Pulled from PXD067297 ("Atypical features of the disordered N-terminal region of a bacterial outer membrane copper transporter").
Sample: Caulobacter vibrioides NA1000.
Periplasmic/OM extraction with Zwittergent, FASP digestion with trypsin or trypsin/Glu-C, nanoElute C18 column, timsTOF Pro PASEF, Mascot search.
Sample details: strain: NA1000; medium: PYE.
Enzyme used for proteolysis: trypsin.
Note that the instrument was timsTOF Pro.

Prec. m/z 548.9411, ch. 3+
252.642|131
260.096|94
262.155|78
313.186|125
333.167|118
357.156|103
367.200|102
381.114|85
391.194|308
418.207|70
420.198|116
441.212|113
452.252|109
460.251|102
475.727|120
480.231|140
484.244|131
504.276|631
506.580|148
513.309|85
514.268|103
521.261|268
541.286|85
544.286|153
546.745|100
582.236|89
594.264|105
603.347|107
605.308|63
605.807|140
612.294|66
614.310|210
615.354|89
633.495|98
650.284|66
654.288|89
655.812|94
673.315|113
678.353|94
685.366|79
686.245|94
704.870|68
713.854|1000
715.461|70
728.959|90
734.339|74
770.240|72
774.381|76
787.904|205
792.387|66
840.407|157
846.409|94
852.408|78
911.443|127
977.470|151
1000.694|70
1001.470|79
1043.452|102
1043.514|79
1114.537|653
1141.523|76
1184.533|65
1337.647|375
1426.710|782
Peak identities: y4^2+ 252.642, y2 262.155, internal-AQL 313.186, y3 391.194, b4 418.207, internal-FAQL 460.251, y9-18^2+ 480.231, y4 504.276, b5-17 514.268, y5 603.347, y11-18^2+ 605.308, y11-17^2+ 605.807, y11^2+ 614.310, y13^2+ 713.854, y7-17 846.409, b9 911.443, y9 977.470, y10 1114.537, y12-18 1337.647, y13 1426.710
Likeliest peptide: AFAQLHGGEMVIESR
Confidence in the match: high, 99%
Precursor mass error: -4.6 ppm
Cleavages seen: 9 of 14
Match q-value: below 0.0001
Organism: Caulobacter vibrioides
Observed mass: 1643.801 Da